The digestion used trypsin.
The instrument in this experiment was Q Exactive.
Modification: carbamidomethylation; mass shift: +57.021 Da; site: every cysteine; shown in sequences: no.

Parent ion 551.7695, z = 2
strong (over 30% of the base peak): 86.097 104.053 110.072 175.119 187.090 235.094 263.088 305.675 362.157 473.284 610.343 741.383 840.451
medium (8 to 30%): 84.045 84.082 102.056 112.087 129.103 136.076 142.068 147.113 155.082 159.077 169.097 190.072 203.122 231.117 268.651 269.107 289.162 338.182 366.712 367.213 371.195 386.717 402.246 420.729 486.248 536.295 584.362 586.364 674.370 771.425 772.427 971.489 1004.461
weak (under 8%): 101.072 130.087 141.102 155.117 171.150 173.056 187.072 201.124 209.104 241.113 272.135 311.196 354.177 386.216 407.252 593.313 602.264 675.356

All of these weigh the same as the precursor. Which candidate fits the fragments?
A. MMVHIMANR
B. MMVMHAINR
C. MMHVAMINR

MMVMHAINR, option B. Matches among the b and y ions: 10 for A, 14 for B and 8 for C.

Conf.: almost certain
Explained peaks: 86.097 is immonium L/I; 104.053 is immonium M; 110.072 is immonium H; 112.087 is immonium R-NH3; 175.119 is y1+; 203.122 is int MV-CO; 209.104 is int HA; 231.117 is int MV; 235.094 is a2+; 241.113 is int MH-CO; 263.088 is b2+; 269.107 is int MH; 272.135 is y2-NH3+; 289.162 is y2+; 305.675 is y5++; 362.157 is b3+; 371.195 is y6++; 402.246 is y3+; 420.729 is y7++; 473.284 is y4+; 486.248 is y8++; 593.313 is y5-NH3+; 610.343 is y5+; 741.383 is y6+; 840.451 is y7+; 971.489 is y8+